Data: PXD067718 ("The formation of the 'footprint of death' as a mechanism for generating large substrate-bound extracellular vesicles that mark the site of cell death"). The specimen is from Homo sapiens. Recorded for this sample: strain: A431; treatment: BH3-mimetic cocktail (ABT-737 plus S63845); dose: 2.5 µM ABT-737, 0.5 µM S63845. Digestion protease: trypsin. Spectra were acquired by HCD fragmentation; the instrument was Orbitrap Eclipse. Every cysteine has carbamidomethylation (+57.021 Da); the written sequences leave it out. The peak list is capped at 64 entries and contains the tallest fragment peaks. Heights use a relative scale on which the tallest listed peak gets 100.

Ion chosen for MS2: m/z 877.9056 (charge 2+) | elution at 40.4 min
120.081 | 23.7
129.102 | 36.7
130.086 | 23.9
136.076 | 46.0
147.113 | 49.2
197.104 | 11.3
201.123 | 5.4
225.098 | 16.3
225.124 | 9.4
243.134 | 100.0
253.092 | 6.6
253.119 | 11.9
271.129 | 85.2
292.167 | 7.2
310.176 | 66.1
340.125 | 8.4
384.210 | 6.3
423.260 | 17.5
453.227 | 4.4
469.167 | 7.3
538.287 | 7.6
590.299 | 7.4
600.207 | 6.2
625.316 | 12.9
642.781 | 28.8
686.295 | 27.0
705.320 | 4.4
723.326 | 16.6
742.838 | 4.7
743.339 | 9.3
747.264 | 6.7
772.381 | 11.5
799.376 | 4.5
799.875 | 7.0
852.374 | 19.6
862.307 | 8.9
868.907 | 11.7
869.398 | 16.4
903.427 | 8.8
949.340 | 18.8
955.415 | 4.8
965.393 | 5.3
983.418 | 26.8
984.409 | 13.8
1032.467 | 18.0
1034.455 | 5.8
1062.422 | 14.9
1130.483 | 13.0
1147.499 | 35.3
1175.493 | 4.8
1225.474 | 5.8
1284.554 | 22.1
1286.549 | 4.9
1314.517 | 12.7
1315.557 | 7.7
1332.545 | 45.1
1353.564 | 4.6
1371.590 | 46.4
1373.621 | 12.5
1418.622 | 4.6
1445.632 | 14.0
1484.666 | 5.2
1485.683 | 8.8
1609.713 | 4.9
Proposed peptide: [Acetyl]-DLISHDEMFSDIYK
Estimated confidence: 80%
Competing matches: other - 20%
Assignments:
120.081 | 23.7 [F immonium]
129.102 | 36.7 [y1-H2O]
130.086 | 23.9 [y1-NH3]
136.076 | 46.0 [Y immonium]
147.113 | 49.2 [y1]
197.104 | 11.3 [internal SH-CO]
201.123 | 5.4 [internal IS]
225.098 | 16.3 [internal SH]
225.124 | 9.4 [?]
243.134 | 100.0 [a2]
253.092 | 6.6 [internal HD]
253.119 | 11.9 [b2-H2O]
271.129 | 85.2 [b2]
292.167 | 7.2 [y2-H2O]
310.176 | 66.1 [y2]
340.125 | 8.4 [internal SHD]
384.210 | 6.3 [b3]
423.260 | 17.5 [y3]
453.227 | 4.4 [?]
469.167 | 7.3 [internal SHDE]
538.287 | 7.6 [y4]
590.299 | 7.4 [b5-H2O]
600.207 | 6.2 [?]
625.316 | 12.9 [y5]
642.781 | 28.8 [y10²⁺]
686.295 | 27.0 [y11²⁺]
705.320 | 4.4 [b6-H2O]
723.326 | 16.6 [b6]
742.838 | 4.7 [y12²⁺]
743.339 | 9.3 [?]
747.264 | 6.7 [?]
772.381 | 11.5 [y6]
799.376 | 4.5 [y13²⁺]
799.875 | 7.0 [y13²⁺ 13C]
852.374 | 19.6 [b7]
862.307 | 8.9 [?]
868.907 | 11.7 [?]
869.398 | 16.4 [?]
903.427 | 8.8 [y7]
949.340 | 18.8 [?]
955.415 | 4.8 [a8]
965.393 | 5.3 [b8-H2O]
983.418 | 26.8 [b8]
984.409 | 13.8 [?]
1032.467 | 18.0 [y8]
1034.455 | 5.8 [?]
1062.422 | 14.9 [?]
1130.483 | 13.0 [b9]
1147.499 | 35.3 [y9]
1175.493 | 4.8 [?]
1225.474 | 5.8 [?]
1284.554 | 22.1 [y10]
1286.549 | 4.9 [?]
1314.517 | 12.7 [b11-H2O]
1315.557 | 7.7 [?]
1332.545 | 45.1 [b11]
1353.564 | 4.6 [y11-H2O]
1371.590 | 46.4 [y11]
1373.621 | 12.5 [?]
1418.622 | 4.6 [?]
1445.632 | 14.0 [b12]
1484.666 | 5.2 [y12]
1485.683 | 8.8 [?]
1609.713 | 4.9 [?]